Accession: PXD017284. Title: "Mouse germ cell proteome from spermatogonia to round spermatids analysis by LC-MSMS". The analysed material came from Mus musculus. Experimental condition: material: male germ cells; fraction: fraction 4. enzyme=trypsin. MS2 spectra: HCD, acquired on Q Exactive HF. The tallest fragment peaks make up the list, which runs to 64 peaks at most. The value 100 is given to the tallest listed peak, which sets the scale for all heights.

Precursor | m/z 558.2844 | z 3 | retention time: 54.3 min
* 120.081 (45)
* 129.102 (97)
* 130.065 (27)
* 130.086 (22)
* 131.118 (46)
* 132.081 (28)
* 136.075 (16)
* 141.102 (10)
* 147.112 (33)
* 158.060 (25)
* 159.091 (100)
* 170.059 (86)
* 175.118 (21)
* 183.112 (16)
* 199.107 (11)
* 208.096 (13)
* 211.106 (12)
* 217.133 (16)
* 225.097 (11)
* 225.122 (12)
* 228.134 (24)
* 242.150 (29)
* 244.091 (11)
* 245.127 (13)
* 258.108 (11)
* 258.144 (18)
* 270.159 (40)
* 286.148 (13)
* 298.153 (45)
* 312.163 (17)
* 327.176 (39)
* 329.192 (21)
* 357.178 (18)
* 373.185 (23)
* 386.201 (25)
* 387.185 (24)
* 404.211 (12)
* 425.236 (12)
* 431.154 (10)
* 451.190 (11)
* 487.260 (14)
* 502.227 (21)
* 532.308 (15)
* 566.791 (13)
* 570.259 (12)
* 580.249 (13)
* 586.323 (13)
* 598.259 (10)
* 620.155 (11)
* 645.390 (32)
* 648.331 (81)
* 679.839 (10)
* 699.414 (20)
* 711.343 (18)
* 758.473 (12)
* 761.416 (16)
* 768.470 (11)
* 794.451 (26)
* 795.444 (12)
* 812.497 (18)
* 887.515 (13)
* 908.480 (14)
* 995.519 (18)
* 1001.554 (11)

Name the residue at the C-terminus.
K, lysine.

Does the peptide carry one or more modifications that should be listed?
No modifications to list.

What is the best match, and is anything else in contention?
WKPEHSFLPFQEK - 0.99

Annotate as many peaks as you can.
120.081	imm. F
129.102	y1-H2O
130.086	y1-NH3
147.112	y1
159.091	imm. W
258.144	y2-H2O
298.153	b2-NH3
373.185	internal PFQ
386.201	y3-H2O
387.185	y3-NH3
404.211	y3
451.190	internal PEHS
502.227	internal PFQE
566.791	y9²⁺
598.259	internal PEHSF
648.331	y5
679.839	y11²⁺
711.343	internal PEHSFL
761.416	y6
908.480	y7
995.519	y8
Probable co-eluting peptide: INEILSNALK, 2+, precursor 557.82. Ions: b2 228.134, b3 357.178, y5 532.308, y6 645.390, y7 758.473, y8 887.515, y9 1001.554